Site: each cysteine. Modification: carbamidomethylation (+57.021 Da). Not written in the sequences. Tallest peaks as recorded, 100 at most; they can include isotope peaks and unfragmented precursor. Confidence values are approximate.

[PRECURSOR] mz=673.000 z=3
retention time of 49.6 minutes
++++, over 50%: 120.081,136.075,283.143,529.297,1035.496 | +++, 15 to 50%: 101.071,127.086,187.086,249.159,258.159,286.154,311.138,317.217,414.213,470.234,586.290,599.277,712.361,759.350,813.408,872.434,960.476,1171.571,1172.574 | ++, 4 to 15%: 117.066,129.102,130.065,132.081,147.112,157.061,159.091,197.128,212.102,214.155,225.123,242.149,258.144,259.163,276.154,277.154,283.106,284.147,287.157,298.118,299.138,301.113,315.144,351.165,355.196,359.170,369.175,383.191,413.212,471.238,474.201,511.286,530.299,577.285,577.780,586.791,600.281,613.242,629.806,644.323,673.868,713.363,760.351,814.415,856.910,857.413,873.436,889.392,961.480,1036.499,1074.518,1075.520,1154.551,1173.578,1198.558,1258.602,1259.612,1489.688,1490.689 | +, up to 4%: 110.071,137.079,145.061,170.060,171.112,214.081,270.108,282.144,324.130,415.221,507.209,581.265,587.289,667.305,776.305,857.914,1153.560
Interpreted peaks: 147.112 y1, 276.154 y2, 413.212 y3, 470.234 y4, 599.277 y5, 712.361 y6, 813.408 y7, 960.476 y8, 1074.518 y9, 1171.571 y10, 586.290 y10^2, 1258.602 y11, 629.806 y11^2, 1489.688 y14, 286.154 b2, 414.213 b3, 129.102 y1-H2O, 258.144 y2-H2O, 581.265 y5-H2O, 1153.560 y10-H2O, 1154.551 y10-NH3, 577.285 y10-H2O^2, 577.780 y10-NH3^2, 856.910 y16-H2O^2, 857.413 y16-NH3^2, 258.159 a2, 324.130 internal-EGH, 359.170 internal-PNF, 101.071 imm. Q, 110.071 imm. H, 120.081 imm. F, 159.091 imm. W, 259.163 a2 M+1, 287.157 b2 M+1, 415.221 b3 M+1, 471.238 y4 M+1, 586.791 y10^2 M+1, 587.289 y10^2 M+2, 600.281 y5 M+1, 713.363 y6 M+1, 814.415 y7 M+1, 857.914 y16-NH3^2 M+1, 961.480 y8 M+1, 1075.520 y9 M+1, 1172.574 y10 M+1, 1173.578 y10 M+2, 1259.612 y11 M+1, 1490.689 y14 M+1
Assignment: VWQLGSSSPNFTLEGHEK picked at isotope +1 (good, 90%)
Share of listed intensity explained: 41%
Bond coverage: 14 of 17
Protein's organism: Homo sapiens
Observed mass: 2015.978 Da (M+1 peak)
Stretches of unproven order: V1-W2, G5-S7

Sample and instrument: The sample was sourced from Homo sapiens. Sample conditions: strain: HEK293; material: cells; extract: total proteome; method: SILAC labelling; fraction: 01. The peptides result from digestion with trypsin. Precursors were fragmented using HCD.